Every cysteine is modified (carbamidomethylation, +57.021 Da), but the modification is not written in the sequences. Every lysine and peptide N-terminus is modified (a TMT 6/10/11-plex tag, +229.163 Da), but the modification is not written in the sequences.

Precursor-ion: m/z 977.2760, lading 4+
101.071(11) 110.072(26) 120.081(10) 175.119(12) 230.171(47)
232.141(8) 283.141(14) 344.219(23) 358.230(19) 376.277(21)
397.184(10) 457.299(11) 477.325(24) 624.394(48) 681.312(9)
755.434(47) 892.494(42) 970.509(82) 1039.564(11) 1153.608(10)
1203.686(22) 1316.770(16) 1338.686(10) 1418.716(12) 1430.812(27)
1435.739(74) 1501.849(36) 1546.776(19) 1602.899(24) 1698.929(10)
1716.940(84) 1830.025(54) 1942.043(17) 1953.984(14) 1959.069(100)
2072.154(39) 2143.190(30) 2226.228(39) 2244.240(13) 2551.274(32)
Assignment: QVMEEKLNATNIELATVQPGQNFHMFTK 0.99
Formula: C165[13C]12H284N41[15N]3O50S2
Monoisotopic mass: 3905.0788 Da
Precursor mass error: -1.0 ppm
Source protein: Proteasome subunit alpha type-5 (PSMA5, P28066)
Protein positions: 204-231
Observed mass: 3905.075 Da
Interpreted peaks: 1959.069 is b13 | 1716.940 is b11 | 1435.739 is y10 | 1830.025 is b12 | 624.394 is y3 | 230.171 is whole tag | 755.434 is y4 | 892.494 is y5 | 2072.154 is b14 | 2226.228 is b16-H2O | 1501.849 is b9 | 2143.190 is b15 | 1430.812 is b8 | 110.072 is imm(H) | 477.325 is y2 | 1602.899 is b10 | 1203.686 is b6 | 376.277 is y1 | 1546.776 is y11-NH3 | 358.230 is b1 | 1942.043 is b13-NH3 | 1316.770 is b7 | 283.141 is internal QPG | 2244.240 is b16 | 1418.716 is y10-NH3 | 457.299 is b2 | 101.071 is imm(Q) | 1039.564 is y6 | 120.081 is imm(F) | 1338.686 is y9 | 1698.929 is b11-H2O | 1153.608 is y7 | 397.184 is internal PGQN | 681.312 is internal PGQNFH

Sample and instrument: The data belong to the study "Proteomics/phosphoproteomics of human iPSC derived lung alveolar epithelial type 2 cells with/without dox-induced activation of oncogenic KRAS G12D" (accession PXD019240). Organism of origin: Homo sapiens. Conditions of this sample: strain: iPSC line with NKX2-1 GFP and SFTPC tdTomato reporters; material: iPSC-derived alveolar epithelial type 2 cells; genotype: doxycycline-inducible KRAS G12D in AAVS1; extract: whole proteome; tmt mix: doxycycline vs vehicle. Peptides were generated by digestion with trypsin. Recorded on Q Exactive HF-X. The peak lists were processed by MaxQuant, which moves fragments of known charge to their 1+ m/z.